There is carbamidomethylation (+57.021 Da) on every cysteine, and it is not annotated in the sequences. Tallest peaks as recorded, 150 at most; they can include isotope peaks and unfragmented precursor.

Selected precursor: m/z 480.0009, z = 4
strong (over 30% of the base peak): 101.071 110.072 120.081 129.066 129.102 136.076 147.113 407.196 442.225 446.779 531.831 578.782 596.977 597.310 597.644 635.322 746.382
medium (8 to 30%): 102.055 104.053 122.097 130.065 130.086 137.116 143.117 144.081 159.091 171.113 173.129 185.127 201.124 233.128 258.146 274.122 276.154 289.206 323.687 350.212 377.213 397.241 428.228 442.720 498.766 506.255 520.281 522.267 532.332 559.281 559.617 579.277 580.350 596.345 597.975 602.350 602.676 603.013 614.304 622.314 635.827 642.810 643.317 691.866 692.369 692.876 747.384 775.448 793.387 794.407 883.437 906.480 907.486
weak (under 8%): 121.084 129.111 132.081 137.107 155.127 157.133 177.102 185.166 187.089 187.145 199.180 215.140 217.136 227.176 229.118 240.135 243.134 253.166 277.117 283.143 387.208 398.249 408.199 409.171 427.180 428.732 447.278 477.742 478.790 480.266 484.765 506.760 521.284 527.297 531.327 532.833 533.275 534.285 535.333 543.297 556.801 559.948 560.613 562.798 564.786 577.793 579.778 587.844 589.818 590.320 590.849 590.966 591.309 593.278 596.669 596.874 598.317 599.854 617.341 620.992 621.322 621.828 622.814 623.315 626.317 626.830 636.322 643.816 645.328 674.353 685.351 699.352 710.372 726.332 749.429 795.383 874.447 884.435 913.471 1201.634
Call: GAIREFAEHICLLMEK (0.99)
PTMs: only the fixed ones; Molecular formula: C84H137N23O24S2; Precursor error: +5.0 ppm; Backbone bonds with an ion: 13 of 15; Measured neutral mass: 1915.974 Da; Residues whose order the peaks leave open: G1-A2, A7-E8
Fragment ions: 147.113: y1, 276.154: y2, 407.196: y3, 520.281: y4, 793.387: y6, 906.480: y7, 522.267: y8++, 622.314: y10++, 559.281: y13+++, 596.977: y14+++, 129.066: b2, 398.249: b4, 527.297: b5, 674.353: b6, 874.447: b8, 506.255: b9++, 562.798: b10++, 642.810: b11++, 699.352: b12++, 590.966: b15+++, 129.102: y1-H2O, 130.086: y1-NH3, 258.146: y2-H2O, 577.793: y9-H2O++, 101.071: a2, 387.208: int. ICL, 102.055: Imm-E, 104.053: Imm-M, 110.072: Imm-H, 120.081: Imm-F, 121.084: Imm-F isotope, 408.199: y3 isotope, 506.760: b9++ isotope, 521.284: y4 isotope, 559.617: y13+++ isotope, 559.948: y13+++ 2nd isotope, 597.310: y14+++ isotope, 597.644: y14+++ 2nd isotope, 597.975: y14+++ 3rd isotope, 622.814: y10++ isotope, 623.315: y10++ 2nd isotope, 643.317: b11++ isotope, 643.816: b11++ 2nd isotope, 907.486: y7 isotope

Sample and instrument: The sample was sourced from Homo sapiens. Recorded for this sample: material: prostate tissue, FFPE radical prostatectomy; extract: whole cell protein extract, FASP digest; method: super-SILAC spike-in, SAX fractionation, Q Exactive. The protein sample was treated with trypsin for digestion. Fragmented using HCD.